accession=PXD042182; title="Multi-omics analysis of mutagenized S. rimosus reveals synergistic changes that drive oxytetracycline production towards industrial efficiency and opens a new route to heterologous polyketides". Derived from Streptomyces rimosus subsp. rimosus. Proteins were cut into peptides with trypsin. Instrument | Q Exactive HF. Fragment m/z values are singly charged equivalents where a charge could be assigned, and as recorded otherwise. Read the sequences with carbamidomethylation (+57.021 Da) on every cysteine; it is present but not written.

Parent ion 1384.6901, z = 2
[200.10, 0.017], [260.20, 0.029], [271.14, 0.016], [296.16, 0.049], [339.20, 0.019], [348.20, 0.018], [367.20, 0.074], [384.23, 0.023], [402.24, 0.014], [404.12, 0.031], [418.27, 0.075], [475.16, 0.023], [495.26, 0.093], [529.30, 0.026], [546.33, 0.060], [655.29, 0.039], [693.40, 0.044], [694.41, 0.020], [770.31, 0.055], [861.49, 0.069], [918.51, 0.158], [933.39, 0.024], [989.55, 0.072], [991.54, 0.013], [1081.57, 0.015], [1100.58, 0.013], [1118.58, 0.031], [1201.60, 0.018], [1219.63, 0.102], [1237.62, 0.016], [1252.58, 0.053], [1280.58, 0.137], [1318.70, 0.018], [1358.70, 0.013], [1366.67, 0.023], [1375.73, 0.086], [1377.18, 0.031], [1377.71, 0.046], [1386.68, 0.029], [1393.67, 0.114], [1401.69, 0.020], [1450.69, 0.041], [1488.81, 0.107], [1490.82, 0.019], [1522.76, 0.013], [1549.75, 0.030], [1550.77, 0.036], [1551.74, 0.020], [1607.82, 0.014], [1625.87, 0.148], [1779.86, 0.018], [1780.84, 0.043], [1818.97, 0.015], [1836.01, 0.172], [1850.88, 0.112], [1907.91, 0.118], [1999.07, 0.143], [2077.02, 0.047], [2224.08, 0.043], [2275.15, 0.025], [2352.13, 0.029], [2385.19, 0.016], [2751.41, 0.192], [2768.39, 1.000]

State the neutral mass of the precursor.
A neutral mass of 2767.366 Da follows from (m/z − 1.00728) × 2.

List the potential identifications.
(pyro)-QLAAQCDYPLHLGVTEAGPAFQGTIK - secure

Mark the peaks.
int. AQ 200.10; y2 260.20; int. AAQ 271.14; b3 296.16; a4 339.20; int. PLH 348.20; b4 367.20; int. LAAQ 384.23; int. QCD 404.12; y4 418.27; int. AQCD 475.16; b5 495.26; y5-NH3 529.30; y5 546.33; b6 655.29; y6 693.40; b7 770.31; y8 861.49; y9 918.51; b8 933.39; y10 989.55; y11-H2O 1100.58; y11 1118.58; y22++ 1201.60; y12 1219.63; a11 1252.58; b11 1280.58; y13 1318.70; y14-NH3 1358.70; y14 1375.73; b12 1393.67; b13 1450.69; y15 1488.81; b14 1549.75; b14 isotope 1550.77; y16 1625.87; b16 1779.86; y18-NH3 1818.97; y18 1836.01; b17 1850.88; b18 1907.91; y19 1999.07; y22-NH3 2385.19; prec 2768.39

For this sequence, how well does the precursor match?
Error in ppm: +0.6 (calculated m/z 1384.6893).

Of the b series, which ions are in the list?
b3, b4, b5, b6, b7, b8, b11, b12, b13, b14, b16, b17 and b18.

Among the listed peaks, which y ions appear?
y2, y4, y5, y6, y8, y9, y10, y11, y12, y13, y14, y15, y16, y18, y19 and y22.